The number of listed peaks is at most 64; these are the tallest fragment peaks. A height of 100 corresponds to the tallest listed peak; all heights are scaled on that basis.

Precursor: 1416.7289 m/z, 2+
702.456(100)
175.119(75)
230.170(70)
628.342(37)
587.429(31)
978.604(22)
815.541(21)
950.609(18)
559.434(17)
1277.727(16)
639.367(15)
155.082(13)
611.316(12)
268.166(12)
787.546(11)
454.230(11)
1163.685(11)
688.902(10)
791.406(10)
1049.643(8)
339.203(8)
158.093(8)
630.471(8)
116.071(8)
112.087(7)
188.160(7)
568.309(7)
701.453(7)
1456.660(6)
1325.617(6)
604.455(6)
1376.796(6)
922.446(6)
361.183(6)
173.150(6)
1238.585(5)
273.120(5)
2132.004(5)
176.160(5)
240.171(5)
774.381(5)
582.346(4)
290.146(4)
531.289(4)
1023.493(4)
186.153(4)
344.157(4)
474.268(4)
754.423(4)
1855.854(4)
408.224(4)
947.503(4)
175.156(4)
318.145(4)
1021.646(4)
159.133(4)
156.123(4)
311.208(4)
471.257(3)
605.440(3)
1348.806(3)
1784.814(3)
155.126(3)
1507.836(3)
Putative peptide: [+229.1629]-K[+229.1629]DLYANNVMSGGTTMYPGIADR
Match probability: 0.99
Calculated monoisotopic mass: 2831.4352 Da | Explained intensity: 81% | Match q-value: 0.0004 | Protein: Actin, alpha skeletal muscle (Acta1, P68134) | Neutral mass: 2831.443 Da
Assignments:
175.119 → y1
290.146 → y2
361.183 → y3
474.268 → y4
531.289 → y5
628.342 → y6
791.406 → y7
922.446 → y8
1023.493 → y9
1238.585 → y12
1325.617 → y13
1456.660 → y14
587.429 → b1
702.456 → b2
815.541 → b3
978.604 → b4
1049.643 → b5
1163.685 → b6
1277.727 → b7
1376.796 → b8
1507.836 → b9
158.093 → y1-17
273.120 → y2-17
344.157 → y3-17
611.316 → y6-17
774.381 → y7-17
559.434 → a1
787.546 → a3
950.609 → a4
1021.646 → a5
1348.806 → a8
155.082 → int PG
268.166 → int PGI
318.145 → int YPG
339.203 → int PGIA
454.230 → int PGIAD
112.087 → imm(R-17)
230.170 → intact tag

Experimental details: The origin of the sample is Mus musculus. Sample conditions: material: skeletal muscle. Digestion was done with trypsin. Which instrument? Q Exactive HF.